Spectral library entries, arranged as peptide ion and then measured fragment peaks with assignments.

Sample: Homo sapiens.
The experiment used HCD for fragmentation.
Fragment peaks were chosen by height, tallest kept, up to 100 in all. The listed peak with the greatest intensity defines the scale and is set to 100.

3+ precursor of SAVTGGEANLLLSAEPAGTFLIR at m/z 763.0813
  120.08 , 4 [F immonium]
  131.08 , 4 [a2]
  132.49 , 1
  136.08 , 3
  137.41 , 2
  159.08 , 15 [b2]
  159.09 , 2
  165.65 , 2
  169.10 , 2 [int(PA)]
  175.12 , 5 [y1]
  182.21 , 2
  183.11 , 2 [int(VT-H2O)]
  201.09 , 4 [int(EA)]
  201.12 , 3 [int(VT)]
  213.12 , 4
  228.13 , 2 [int(NL)]
  254.15 , 3
  258.15 , 9 [b3]
  263.17 , 2
  272.17 , 2
  327.17 , 2 [int(PAGT)]
  359.19 , 4 [b4]
  376.19 , 3
  401.19 , 4
  428.75 , 3 [y8-H2O++]
  437.76 , 25 [y8++]
  439.07 , 2
  450.73 , 2
  507.27 , 4
  548.35 , 5 [y4]
  706.43 , 13 [y6]
  738.39 , 3
  777.46 , 11 [y7]
  787.35 , 5 [b9]
  857.51 , 4
  874.52 , 100 [y8]
  883.43 , 11
  900.44 , 17 [b10]
  965.00 , 3
  998.49 , 5
  1003.56 , 11 [y9]
  1012.54 , 10
  1013.54 , 13 [b11]
  1074.59 , 5 [y10]
  1161.63 , 18 [y11]
  1274.71 , 12 [y12]
  1836.67 , 3
  2026.06 , 4
Chance of being right: 99%

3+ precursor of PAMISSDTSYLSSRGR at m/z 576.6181
  110.07 , 3
  120.08 , 27
  120.09 , 2
  129.10 , 15
  130.09 , 2
  136.08 , 7 [Y immonium]
  141.10 , 34 [a2]
  157.10 , 2
  159.86 , 2
  169.10 , 57 [b2]
  173.13 , 3 [int(IS-CO)]
  175.12 , 12 [y1]
  185.09 , 2
  196.83 , 2
  199.18 , 3
  201.09 , 3
  201.13 , 2 [int(IS)]
  209.09 , 2
  213.09 , 2
  217.08 , 2 [int(DT)]
  217.14 , 8 [int(MI-CO)]
  219.15 , 9
  221.09 , 2
  221.10 , 2
  232.06 , 3
  232.14 , 2 [y2]
  234.15 , 2
  239.10 , 13
  242.79 , 2
  244.09 , 3
  244.13 , 2
  245.13 , 4 [int(MI)]
  247.15 , 2
  247.36 , 2
  249.12 , 5
  256.00 , 3
  270.66 , 2
  273.03 , 3
  274.01 , 2
  277.12 , 5
  284.01 , 10
  285.01 , 13
  288.20 , 5
  297.03 , 3
  299.06 , 12
  300.14 , 30 [b3]
  310.10 , 2
  313.03 , 3
  315.04 , 2
  322.19 , 3
  336.67 , 10
  348.23 , 2
  355.07 , 77
  373.08 , 2
  385.23 , 7 [a4]
  413.22 , 2 [b4]
  419.00 , 2
  454.98 , 4
  460.25 , 10
  497.00 , 3
  513.77 , 42 [y9++]
  545.20 , 4
  545.30 , 18
  549.24 , 3
  561.20 , 4
  566.76 , 20
  571.24 , 8
  578.28 , 3
  614.80 , 23 [y11++]
  627.78 , 12
  649.31 , 8 [y12-H2O++]
  658.32 , 100 [y12++]
  658.43 , 5
  663.33 , 3
  669.61 , 2
  672.33 , 19
  676.34 , 4
  677.32 , 20
  678.24 , 2
  678.35 , 10
  705.86 , 3 [y13-H2O++]
  706.35 , 4 [y13-NH3++]
  714.86 , 71 [y13++]
  724.33 , 3
  726.85 , 12
  727.83 , 4
  743.37 , 3
  771.37 , 4 [y14-H2O++]
  775.41 , 3
  777.43 , 3
  780.38 , 81 [y14++]
  806.43 , 5
  806.90 , 3 [y15-H2O++]
  815.90 , 70 [y15++]
  820.88 , 3
  821.41 , 3
  867.86 , 4
  931.44 , 4
  972.48 , 3
  1315.61 , 2
Chance of being right: 99%

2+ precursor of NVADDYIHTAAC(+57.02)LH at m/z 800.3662
  101.07 , 11
  110.07 , 79 [H immonium]
  120.08 , 38
  127.09 , 3
  129.10 , 18
  130.07 , 3
  130.09 , 5
  133.04 , 12 [C(cam) immonium]
  136.08 , 69 [Y immonium]
  137.10 , 3
  137.12 , 19
  141.10 , 15
  143.12 , 5 [int(VA-CO)]
  147.11 , 13
  155.08 , 3 [int(TA-H2O)]
  155.13 , 16
  156.08 , 94 [y1]
  159.08 , 3
  169.10 , 13
  171.11 , 4 [int(VA)]
  173.09 , 3 [int(TA)]
  173.13 , 10
  175.12 , 12
  185.09 , 3
  185.13 , 11
  186.12 , 100 [a2]
  187.14 , 11
  197.13 , 5
  199.18 , 5
  201.09 , 3
  201.12 , 13
  212.10 , 4
  213.09 , 3
  214.12 , 47 [b2]
  214.15 , 3
  215.14 , 8
  216.10 , 3
  226.12 , 3 [int(TAA-H2O)]
  227.18 , 4
  235.14 , 4
  242.15 , 3
  243.11 , 3
  243.13 , 4
  244.13 , 4 [int(TAA)]
  244.16 , 3
  246.18 , 3
  249.16 , 3
  251.10 , 4
  251.15 , 3 [y2-H2O]
  263.14 , 3
  269.16 , 21 [y2]
  285.16 , 16 [b3]
  299.14 , 5
  302.10 , 4 [int(ADD)]
  405.19 , 3 [y7++]
  429.19 , 16 [y3]
  494.73 , 3
  500.23 , 11 [y4]
  505.24 , 3
  515.21 , 4 [b5]
  543.76 , 4
  571.27 , 13 [y5]
  600.77 , 3 [y10++]
  626.31 , 4
  636.29 , 3
  650.27 , 4
  654.30 , 12 [y6-H2O]
  672.31 , 27 [y6]
  678.27 , 11 [b6]
  685.30 , 3
  692.35 , 4
  693.81 , 23 [y12++]
  698.80 , 3
  715.31 , 4
  743.35 , 5
  743.83 , 4
  764.34 , 3
  767.38 , 4
  769.39 , 4
  776.35 , 3
  791.36 , 16 [b7]
  792.34 , 8
  809.37 , 43 [y7]
  816.34 , 5
  870.92 , 3
  897.44 , 5
  904.41 , 3
  912.41 , 4
  922.45 , 12 [y8]
  928.42 , 4 [b8]
  944.48 , 4
  958.42 , 4
  1085.52 , 5 [y9]
  1101.53 , 3
  1156.53 , 6
  1171.51 , 4
  1200.55 , 5 [y10]
  1315.57 , 12 [y11]
  1386.61 , 18 [y12]
  1445.65 , 5
Chance of being right: 99%